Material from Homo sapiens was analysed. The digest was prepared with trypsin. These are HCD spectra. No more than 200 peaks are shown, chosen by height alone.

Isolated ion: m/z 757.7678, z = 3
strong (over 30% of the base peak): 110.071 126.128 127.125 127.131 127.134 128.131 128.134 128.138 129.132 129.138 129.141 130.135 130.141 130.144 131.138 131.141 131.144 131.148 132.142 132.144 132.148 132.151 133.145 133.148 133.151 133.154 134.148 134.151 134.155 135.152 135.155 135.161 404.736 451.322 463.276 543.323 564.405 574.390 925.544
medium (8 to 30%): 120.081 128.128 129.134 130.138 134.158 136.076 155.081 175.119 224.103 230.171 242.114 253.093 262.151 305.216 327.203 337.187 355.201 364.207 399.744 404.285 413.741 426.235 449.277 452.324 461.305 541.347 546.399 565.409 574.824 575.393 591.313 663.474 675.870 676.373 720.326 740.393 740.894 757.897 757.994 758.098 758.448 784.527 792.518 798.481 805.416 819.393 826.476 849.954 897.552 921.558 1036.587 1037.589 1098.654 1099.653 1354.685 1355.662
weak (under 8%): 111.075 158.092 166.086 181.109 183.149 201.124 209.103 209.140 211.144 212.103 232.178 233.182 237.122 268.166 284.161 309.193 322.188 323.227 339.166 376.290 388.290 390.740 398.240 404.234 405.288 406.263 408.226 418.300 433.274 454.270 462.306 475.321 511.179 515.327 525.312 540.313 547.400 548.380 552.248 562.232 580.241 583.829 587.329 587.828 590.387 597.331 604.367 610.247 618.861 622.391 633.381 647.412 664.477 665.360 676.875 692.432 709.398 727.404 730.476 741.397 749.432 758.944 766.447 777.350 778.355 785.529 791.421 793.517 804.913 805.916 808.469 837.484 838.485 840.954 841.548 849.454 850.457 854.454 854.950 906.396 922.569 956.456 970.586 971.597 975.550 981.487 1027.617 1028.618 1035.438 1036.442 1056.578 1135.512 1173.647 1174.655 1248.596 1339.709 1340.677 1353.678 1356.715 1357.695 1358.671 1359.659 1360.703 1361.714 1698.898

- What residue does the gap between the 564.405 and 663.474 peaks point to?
  Gap: 99.069 | Match: valine (V) | Residue mass: 99.068

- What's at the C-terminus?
  Residue: lysine (K).

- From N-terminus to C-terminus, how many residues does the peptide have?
  It contains 16 residues.

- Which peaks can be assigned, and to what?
  110.071 immonium H
111.075 immonium H isotope
126.128 tag reporter
127.125 tag reporter
127.131 tag reporter
127.134 tag reporter
128.128 tag reporter
128.131 tag reporter
128.134 tag reporter
128.138 tag reporter
129.132 tag reporter
129.134 tag reporter
129.138 tag reporter
129.141 tag reporter
130.135 tag reporter
130.138 tag reporter
130.141 tag reporter
130.144 tag reporter
131.138 tag reporter
131.141 tag reporter
131.144 tag reporter
131.148 tag reporter
132.142 tag reporter
132.144 tag reporter
132.148 tag reporter
132.151 tag reporter
133.145 tag reporter
133.148 tag reporter
133.151 tag reporter
133.154 tag reporter
134.148 tag reporter
134.151 tag reporter
134.155 tag reporter
134.158 tag reporter
135.152 tag reporter
135.155 tag reporter
135.161 tag reporter
268.166 int GIP
305.216 whole tag
376.290 a1
404.285 b1
405.288 b1 isotope
451.322 y1
452.324 y1 isotope
461.305 b2
462.306 b2 isotope
511.179 int HDEE
546.399 a3
547.400 a3 isotope
564.405 y2
565.409 y2 isotope
574.390 b3
575.393 b3 isotope
587.329 y7++
663.474 y3
664.477 y3 isotope
675.870 b11++
676.373 b11++ isotope
676.875 b11++ 2nd isotope
740.393 b12++
740.894 b12++ isotope
741.397 b12++ 2nd isotope
784.527 b5
785.529 b5 isotope
792.518 y4
793.517 y4 isotope
804.913 b13++
841.548 b6
849.454 y13++
854.454 b14++
921.558 y5
922.569 y5 isotope
970.586 b7
971.597 b7 isotope
1027.617 b8
1028.618 b8 isotope
1036.587 y6
1037.589 y6 isotope
1098.654 b9
1099.653 b9 isotope
1173.647 y7
1174.655 y7 isotope

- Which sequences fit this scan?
  #1 (+304.21)-VGIPIGEGAHDEEVLK(+304.21) (0.99)